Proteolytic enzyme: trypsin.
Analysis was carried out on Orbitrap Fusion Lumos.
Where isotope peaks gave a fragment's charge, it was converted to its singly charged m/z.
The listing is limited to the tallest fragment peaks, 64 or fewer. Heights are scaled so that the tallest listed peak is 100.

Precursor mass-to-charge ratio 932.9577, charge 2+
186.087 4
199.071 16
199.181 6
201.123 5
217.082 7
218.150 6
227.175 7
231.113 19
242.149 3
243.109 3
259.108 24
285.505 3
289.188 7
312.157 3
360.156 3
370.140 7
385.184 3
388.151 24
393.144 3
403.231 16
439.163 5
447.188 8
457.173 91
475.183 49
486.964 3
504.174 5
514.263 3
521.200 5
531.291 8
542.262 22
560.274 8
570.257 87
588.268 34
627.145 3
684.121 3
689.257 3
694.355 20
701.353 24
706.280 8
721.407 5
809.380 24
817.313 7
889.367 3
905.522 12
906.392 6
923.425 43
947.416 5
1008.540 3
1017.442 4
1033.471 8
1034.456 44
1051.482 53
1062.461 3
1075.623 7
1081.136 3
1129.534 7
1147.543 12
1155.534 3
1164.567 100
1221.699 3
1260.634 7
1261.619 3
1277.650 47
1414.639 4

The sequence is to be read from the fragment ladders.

Precursor m/z = 932.9577, charge = 2+, neutral mass = 1863.901 Da.

Reading the y ions from the C-terminus, with water plus a proton (19.018) as the start:
y2 218.150: +199.132 = possibly A + K
y3 289.188: +71.038 = A
y4 403.231: +114.043 = N
y5 531.291: +128.060 = Q
y6 694.355: +163.064 = Y
y7 809.380: +115.025 = D
y8 923.425: +114.045 = N
y9 1051.482: +128.057 = Q
y10 1164.567: +113.085 = L/I
y11 1277.650: +113.083 = L/I
Remainder from the last y ion to MH+: 587.26 = unidentified residues

Stepping through the b ions from the N-terminus, beginning from a proton (1.007):
b2 259.108: +258.101 = a gap consistent with E + E
b3 388.151: +129.043 = E
b4 475.183: +87.032 = S
b5 588.268: +113.085 = L/I
b6 701.353: +113.085 = L/I

Sequence with mass gaps: <gap 258.101>ESLLLQNDYQNA<gap 199.132>. Read L as L or I.

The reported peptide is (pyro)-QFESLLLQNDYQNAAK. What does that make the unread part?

Gap 258.101 -> (pyro)-QF (258.100)
Gap 199.132 -> AK (199.132)
Calculated mass 1863.900 Da; observed 1863.901 Da.

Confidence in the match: high, 99%
Peak labels:
218.150  y2+
289.188  y3+
403.231  y4+
531.291  y5+
694.355  y6+
809.380  y7+
923.425  y8+
1051.482  y9+
1164.567  y10+
1277.650  y11+
259.108  b2+
388.151  b3+
475.183  b4+
588.268  b5+
701.353  b6+
201.123  y2-NH3+
514.263  y5-NH3+
906.392  y8-NH3+
1033.471  y9-H2O+
1034.456  y9-NH3+
1147.543  y10-NH3+
1260.634  y11-NH3+
370.140  b3-H2O+
457.173  b4-H2O+
570.257  b5-H2O+
231.113  a2+
360.156  a3+
447.188  a4+
560.274  a5+
186.087  int. NA
199.071  int. ES-H2O
199.181  int. LL-CO
217.082  int. ES
227.175  int. LL
242.149  int. LQ
243.109  int. QN
385.184  int. QNAA
393.144  int. NDY
521.200  int. QNDY